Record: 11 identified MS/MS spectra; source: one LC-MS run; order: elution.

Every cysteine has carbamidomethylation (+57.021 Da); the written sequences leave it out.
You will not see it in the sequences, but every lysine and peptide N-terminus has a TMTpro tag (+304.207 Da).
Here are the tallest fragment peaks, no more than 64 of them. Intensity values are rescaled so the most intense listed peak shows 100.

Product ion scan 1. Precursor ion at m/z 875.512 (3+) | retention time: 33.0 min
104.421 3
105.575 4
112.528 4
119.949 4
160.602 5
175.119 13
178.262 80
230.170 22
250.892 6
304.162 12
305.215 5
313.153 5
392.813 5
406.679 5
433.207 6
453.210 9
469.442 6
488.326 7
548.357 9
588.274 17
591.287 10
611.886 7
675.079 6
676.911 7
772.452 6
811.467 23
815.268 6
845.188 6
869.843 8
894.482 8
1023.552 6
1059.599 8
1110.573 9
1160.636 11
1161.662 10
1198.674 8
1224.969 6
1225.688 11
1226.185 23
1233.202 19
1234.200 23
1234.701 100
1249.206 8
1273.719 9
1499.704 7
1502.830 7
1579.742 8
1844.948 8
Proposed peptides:
1. TKEGVVEITGKHEER [0.90]
Elemental formula: C96[13C]21H197N25[15N]6O35; Explained intensity: 12%
Ion assignments: y1 (175.119); y2 (304.162); whole tag (305.215); y3 (433.207); b6 2+ (611.886); parent-NH3 3+ (869.843); y7 (1160.636); y8 (1273.719)

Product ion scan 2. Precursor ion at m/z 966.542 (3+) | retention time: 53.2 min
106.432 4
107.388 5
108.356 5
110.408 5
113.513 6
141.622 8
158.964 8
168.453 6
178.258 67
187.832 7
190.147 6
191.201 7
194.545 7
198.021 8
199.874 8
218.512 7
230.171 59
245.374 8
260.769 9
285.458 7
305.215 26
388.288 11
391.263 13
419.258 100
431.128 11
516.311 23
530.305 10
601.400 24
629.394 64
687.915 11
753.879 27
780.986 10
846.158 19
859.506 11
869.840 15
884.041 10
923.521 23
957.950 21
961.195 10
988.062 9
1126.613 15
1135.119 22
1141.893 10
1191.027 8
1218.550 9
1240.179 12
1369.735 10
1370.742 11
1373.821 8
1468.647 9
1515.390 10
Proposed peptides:
1. NPLPSKETIEQEKQAGES [0.90]
Elemental formula: C107[13C]21H212N26[15N]6O42; Explained intensity: 46%
Ion assignments: whole tag (305.215); a1 (391.263); b1 (419.258); b2 (516.311); a3 (601.400); b3 (629.394); b7 2+ (687.915); y11-NH3 2+ (753.879); b10 2+ (859.506); y6 (923.521); b12 2+ (988.062); y15-NH3 2+ (1126.613); y15 2+ (1135.119); y17 2+ (1240.179)

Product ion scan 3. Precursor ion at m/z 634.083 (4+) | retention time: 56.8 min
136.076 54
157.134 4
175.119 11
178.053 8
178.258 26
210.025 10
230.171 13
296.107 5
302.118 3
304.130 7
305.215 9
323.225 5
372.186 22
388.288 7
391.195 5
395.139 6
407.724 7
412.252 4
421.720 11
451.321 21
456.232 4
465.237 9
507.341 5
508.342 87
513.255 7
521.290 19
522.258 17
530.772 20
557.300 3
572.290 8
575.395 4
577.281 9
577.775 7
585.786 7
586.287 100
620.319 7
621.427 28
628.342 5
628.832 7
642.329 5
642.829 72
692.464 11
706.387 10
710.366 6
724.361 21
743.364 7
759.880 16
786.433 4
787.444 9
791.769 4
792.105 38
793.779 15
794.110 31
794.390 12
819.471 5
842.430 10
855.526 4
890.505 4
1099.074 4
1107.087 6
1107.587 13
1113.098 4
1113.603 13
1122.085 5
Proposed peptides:
1. DHADVSNQLYACYAIGK [0.99]
Elemental formula: C99[13C]14H175N25[15N]4O34S; Explained intensity: 59%
Ion assignments: imm Y (136.076); whole tag (305.215); b4 2+ (372.186); internal YAC (395.139); b5 2+ (421.720); y1 (451.321); b6-H2O 2+ (456.232); b6 2+ (465.237); y2 (508.342); b7-H2O 2+ (513.255); b7 2+ (522.258); b2 (557.300); b8-H2O 2+ (577.281); b8-NH3 2+ (577.775); b8 2+ (586.287); y3 (621.427); b3 (628.342); b9 2+ (642.829); y4 (692.464); b10 2+ (724.361); b4 (743.364); b11 2+ (759.880); b5 (842.430); y5 (855.526)

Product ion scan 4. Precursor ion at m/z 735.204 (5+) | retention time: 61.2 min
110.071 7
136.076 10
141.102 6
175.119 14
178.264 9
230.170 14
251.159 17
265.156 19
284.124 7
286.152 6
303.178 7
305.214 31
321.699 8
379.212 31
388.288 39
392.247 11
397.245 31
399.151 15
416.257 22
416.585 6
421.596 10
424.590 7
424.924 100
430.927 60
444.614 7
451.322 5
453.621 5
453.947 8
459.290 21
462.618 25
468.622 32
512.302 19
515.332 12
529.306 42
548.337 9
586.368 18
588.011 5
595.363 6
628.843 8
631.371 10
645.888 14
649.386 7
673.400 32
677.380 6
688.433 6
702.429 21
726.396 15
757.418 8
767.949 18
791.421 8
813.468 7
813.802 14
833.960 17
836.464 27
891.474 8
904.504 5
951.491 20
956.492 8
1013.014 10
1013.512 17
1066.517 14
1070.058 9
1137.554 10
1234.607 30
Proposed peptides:
1. SHIDKTLMLNEDKPADDYSAVLQR [0.99]
Elemental formula: C142[13C]21H266N36[15N]6O50S; Explained intensity: 69%
Ion assignments: imm H (110.071); imm Y (136.076); y1 (175.119); b2 2+ (265.156); internal PAD (284.124); y2-NH3 (286.152); y2 (303.178); whole tag (305.214); b3 2+ (321.699); b4 2+ (379.212); b1 (392.247); b5 3+ (397.245); internal PADD (399.151); y3 (416.257); b6 3+ (430.927); b7 3+ (468.622); b8 3+ (512.302); y4 (515.332); b2 (529.306); internal DK (548.337); y5 (586.368); b10 3+ (588.011); b5 2+ (595.363); internal DKT-H2O (631.371); b6 2+ (645.888); internal DKT (649.386); y6 (673.400); internal EDK (677.380); b7 2+ (702.429); b4 (757.418); b8 2+ (767.949); internal NEDK (791.421); b13 3+ (813.468); b13 3+ iso1 (813.802); y12 2+ (833.960); y7 (836.464); y13 2+ (891.474); y8 (951.491); y15 2+ (1013.014); y15 2+ iso1 (1013.512); y9 (1066.517); y10 (1137.554); y11 (1234.607)

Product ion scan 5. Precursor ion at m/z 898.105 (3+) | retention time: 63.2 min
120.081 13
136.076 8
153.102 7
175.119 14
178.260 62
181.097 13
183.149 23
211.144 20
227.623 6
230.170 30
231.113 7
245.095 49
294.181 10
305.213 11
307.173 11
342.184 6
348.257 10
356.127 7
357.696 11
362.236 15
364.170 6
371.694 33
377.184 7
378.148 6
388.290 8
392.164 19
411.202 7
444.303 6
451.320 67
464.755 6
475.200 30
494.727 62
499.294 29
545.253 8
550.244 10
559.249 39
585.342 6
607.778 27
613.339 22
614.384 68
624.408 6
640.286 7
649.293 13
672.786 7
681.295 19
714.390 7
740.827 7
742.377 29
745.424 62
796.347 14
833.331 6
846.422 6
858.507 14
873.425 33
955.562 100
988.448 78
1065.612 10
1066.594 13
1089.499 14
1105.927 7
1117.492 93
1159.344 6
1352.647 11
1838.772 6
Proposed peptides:
1. GHNEMDEPM(ox)FTQPLMYK [0.99]
Elemental formula: C106[13C]14H184N24[15N]4O35S3; Explained intensity: 75%
Ion assignments: imm F (120.081); imm Y (136.076); internal PL-CO (183.149); internal PL (211.144); internal PM(ox) (245.095); whole tag (305.213); b3 2+ (307.173); internal PLM (342.184); b1 (362.236); b4 2+ (371.694); internal FTQ (377.184); internal PM(ox)F (392.164); y1 (451.320); b6 2+ (494.727); b2 (499.294); b7-H2O 2+ (550.244); b7 2+ (559.249); a3 (585.342); b8 2+ (607.778); b3 (613.339); y2 (614.384); b9-NH3 2+ (672.786); b9 2+ (681.295); a4 (714.390); b4 (742.377); y3 (745.424); b11-H2O 2+ (796.347); y4 (858.507); b5 (873.425); y5 (955.562); b6 (988.448); y6-NH3 (1066.594); a7 (1089.499); b7 (1117.492)

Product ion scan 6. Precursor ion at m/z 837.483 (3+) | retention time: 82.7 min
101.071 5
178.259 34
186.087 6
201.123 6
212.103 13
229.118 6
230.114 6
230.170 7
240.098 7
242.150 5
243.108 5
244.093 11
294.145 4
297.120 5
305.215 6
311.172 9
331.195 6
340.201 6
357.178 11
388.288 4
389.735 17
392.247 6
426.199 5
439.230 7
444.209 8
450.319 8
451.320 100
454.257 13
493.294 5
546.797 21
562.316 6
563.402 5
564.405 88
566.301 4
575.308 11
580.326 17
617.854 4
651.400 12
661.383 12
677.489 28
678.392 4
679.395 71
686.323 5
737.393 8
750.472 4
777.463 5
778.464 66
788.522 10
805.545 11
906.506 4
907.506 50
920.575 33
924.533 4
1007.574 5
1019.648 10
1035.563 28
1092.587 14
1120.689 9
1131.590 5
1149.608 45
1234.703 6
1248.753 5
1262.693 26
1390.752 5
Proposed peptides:
1. STSVVEQGGIQTVDQLIK [0.99]
Elemental formula: C97[13C]14H190N24[15N]4O36; Explained intensity: 78%
Ion assignments: imm Q (101.071); internal QG (186.087); internal TV (201.123); internal QT-H2O (212.103); internal VE (229.118); internal QT (230.114); internal IQ (242.150); internal QGG (243.108); internal DQ (244.093); whole tag (305.215); internal VEQ (357.178); b1 (392.247); internal QTVD (444.209); y1 (451.320); b2 (493.294); b3-H2O (562.316); y2 (564.405); b3 (580.326); a4 (651.400); b4-H2O (661.383); y3 (677.489); b4 (679.395); a5 (750.472); b5 (778.464); y4-NH3 (788.522); y4 (805.545); b6 (907.506); y5 (920.575); a7 (1007.574); y6 (1019.648); b7 (1035.563); b8 (1092.587); y7 (1120.689); b9-H2O (1131.590); b9 (1149.608); a10 (1234.703); y8 (1248.753); b10 (1262.693); b11 (1390.752)

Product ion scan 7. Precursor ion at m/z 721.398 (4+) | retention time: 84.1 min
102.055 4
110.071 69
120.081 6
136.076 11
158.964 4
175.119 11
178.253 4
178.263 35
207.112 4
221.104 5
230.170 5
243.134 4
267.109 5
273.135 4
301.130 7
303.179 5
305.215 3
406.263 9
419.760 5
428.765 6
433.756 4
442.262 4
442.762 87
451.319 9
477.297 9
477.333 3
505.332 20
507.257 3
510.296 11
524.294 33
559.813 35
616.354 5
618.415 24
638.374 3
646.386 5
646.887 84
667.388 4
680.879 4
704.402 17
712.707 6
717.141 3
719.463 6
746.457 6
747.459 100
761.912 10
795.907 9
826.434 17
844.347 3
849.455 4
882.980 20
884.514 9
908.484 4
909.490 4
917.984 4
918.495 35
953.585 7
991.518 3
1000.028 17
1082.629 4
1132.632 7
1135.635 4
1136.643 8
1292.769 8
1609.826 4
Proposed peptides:
1. TVLEHYALEDDPLEAFKQR [0.99]
Elemental formula: C118[13C]14H206N28[15N]4O39; Explained intensity: 83%
Ion assignments: imm E (102.055); imm H (110.071); imm F (120.081); imm Y (136.076); y1 (175.119); internal LE (243.134); internal EH (267.109); internal HY-CO (273.135); internal HY (301.130); y2 (303.179); whole tag (305.215); b1 (406.263); b5-H2O 2+ (433.756); b5 2+ (442.762); y5 2+ (477.297); a2 (477.333); b2 (505.332); b6 2+ (524.294); b7 2+ (559.813); b8 2+ (616.354); b3 (618.415); y8-NH3 2+ (638.374); y8 2+ (646.887); b9 2+ (680.879); y9 2+ (704.402); y15 3+ (712.707); parent-NH3 4+ (717.141); a4 (719.463); b4 (747.459); y10 2+ (761.912); b11 2+ (795.907); y11 2+ (826.434); y12 2+ (882.980); b5 (884.514); y13-H2O 2+ (909.490); y13 2+ (918.495); y5 (953.585); y14-NH3 2+ (991.518); y14 2+ (1000.028); y6 (1082.629); y8 (1292.769)

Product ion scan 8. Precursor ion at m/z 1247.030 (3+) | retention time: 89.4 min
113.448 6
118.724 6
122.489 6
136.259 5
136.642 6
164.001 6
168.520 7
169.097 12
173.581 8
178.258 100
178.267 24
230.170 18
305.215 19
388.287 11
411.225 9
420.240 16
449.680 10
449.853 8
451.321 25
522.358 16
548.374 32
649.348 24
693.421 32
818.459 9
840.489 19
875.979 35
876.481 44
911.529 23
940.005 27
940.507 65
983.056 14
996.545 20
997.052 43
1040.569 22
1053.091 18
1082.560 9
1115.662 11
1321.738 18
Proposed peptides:
1. DQTPGKGTLEDQIIQANPALEAFGNAK [0.99]
Elemental formula: C146[13C]21H271N37[15N]6O52; Explained intensity: 53%
Ion assignments: whole tag (305.215); internal PALE (411.225); b1 (420.240); y1 (451.321); y2 (522.358); b3 (649.348); y4 (693.421); b10 2+ (818.459); y5 (840.489); b11 2+ (875.979); b11 2+ iso1 (876.481); y6 (911.529); b12 2+ (940.005); b13 2+ (996.545); b13 2+ iso1 (997.052); y7 (1040.569); b14 2+ (1053.091); y10 (1321.738)

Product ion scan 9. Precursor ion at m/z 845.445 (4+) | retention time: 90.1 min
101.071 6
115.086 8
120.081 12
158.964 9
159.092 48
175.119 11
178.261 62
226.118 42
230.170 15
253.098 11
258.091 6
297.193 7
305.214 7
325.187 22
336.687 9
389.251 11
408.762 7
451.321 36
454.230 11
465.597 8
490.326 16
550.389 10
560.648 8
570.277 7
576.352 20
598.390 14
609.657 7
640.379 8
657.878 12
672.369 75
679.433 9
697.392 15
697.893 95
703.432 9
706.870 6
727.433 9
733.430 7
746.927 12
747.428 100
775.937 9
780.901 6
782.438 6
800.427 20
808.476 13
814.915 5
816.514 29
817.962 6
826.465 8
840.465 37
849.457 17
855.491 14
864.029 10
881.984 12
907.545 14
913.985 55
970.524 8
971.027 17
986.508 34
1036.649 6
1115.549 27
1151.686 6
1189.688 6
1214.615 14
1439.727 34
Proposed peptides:
1. EKLGDQDVWM(ox)LPQVEWQPGETLR [0.99]
Elemental formula: C139[13C]14H238N34[15N]4O45S; Explained intensity: 61%
Ion assignments: imm Q (101.071); imm W (159.092); y1 (175.119); internal PQ (226.118); whole tag (305.214); internal PQV (325.187); y6 2+ (336.687); y3 (389.251); internal PQVE (454.230); b3 2+ (490.326); b5 2+ (576.352); b6 2+ (640.379); y6 (672.369); b7 2+ (697.893); b8 2+ (747.428); y7 (800.427); b9 2+ (840.465); b10 2+ (913.985); b11 2+ (970.524); b11 2+ iso1 (971.027); y8 (986.508); y9 (1115.549); b5 (1151.686); y10 (1214.615); y12 (1439.727)

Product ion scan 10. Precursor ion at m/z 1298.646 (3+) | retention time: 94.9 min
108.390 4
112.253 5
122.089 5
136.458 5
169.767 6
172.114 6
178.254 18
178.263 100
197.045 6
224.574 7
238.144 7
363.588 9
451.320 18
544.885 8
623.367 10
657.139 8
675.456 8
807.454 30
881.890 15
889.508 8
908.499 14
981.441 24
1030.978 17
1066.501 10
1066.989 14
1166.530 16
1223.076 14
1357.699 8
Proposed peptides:
1. EEGGENRDQAQEDAQVAAEILEIADTPSGDK [0.90]
Elemental formula: C149[13C]14H263N41[15N]4O64; Explained intensity: 42%
Ion assignments: y1 (451.320); y3 (623.367); y5 (807.454); b13 2+ (881.890); y6 (908.499); b15 2+ (981.441); b16 2+ (1030.978); b17 2+ (1066.501); b19 2+ (1166.530); b20 2+ (1223.076)

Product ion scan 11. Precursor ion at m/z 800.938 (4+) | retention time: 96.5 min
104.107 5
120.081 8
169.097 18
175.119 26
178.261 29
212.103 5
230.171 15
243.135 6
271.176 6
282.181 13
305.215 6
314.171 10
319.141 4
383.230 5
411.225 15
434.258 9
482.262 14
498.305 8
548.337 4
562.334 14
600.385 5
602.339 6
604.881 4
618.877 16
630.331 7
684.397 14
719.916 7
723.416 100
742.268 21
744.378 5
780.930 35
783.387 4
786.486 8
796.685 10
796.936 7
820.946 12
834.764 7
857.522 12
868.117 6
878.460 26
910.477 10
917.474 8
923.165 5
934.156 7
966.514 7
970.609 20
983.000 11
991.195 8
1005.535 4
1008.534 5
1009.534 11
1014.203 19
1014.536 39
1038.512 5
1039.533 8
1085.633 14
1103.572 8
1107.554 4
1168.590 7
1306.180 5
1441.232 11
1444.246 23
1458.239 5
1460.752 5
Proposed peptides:
1. EKEQLMASDDFGRDLASVQALLR [0.99]
Elemental formula: C126[13C]14H232N34[15N]4O44S; Explained intensity: 56%
Ion assignments: imm F (120.081); y1 (175.119); y2-NH3 (271.176); whole tag (305.215); b1 (434.258); b3 2+ (498.305); b4 2+ (562.334); y5 (600.385); b5 2+ (618.877); b6 2+ (684.397); b7 2+ (719.916); y13 2+ (723.416); b14 3+ (744.378); y14 2+ (780.930); y7 (786.486); parent-NH3 4+ (796.685); parent-NH3 4+ iso1 (796.936); b9 2+ (820.946); b17 3+ (834.764); y8 (857.522); b10 2+ (878.460); b19 3+ (910.477); y17 2+ (917.474); y22 3+ (923.165); b20 3+ (934.156); y9 (970.609); y18 2+ (983.000); y19 2+ (1039.533); y10 (1085.633); y20 2+ (1103.572); b14-NH3 2+ (1107.554)

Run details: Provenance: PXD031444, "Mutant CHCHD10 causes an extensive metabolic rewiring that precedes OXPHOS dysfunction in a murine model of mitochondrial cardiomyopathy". Organism: Mus musculus. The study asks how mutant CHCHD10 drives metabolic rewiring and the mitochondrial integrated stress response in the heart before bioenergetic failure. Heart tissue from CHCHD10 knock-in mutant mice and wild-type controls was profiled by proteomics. Experimental condition: material: heart. Digestion of the proteins employed trypsin. Instrument: Orbitrap Fusion Lumos; fragmentation: HCD.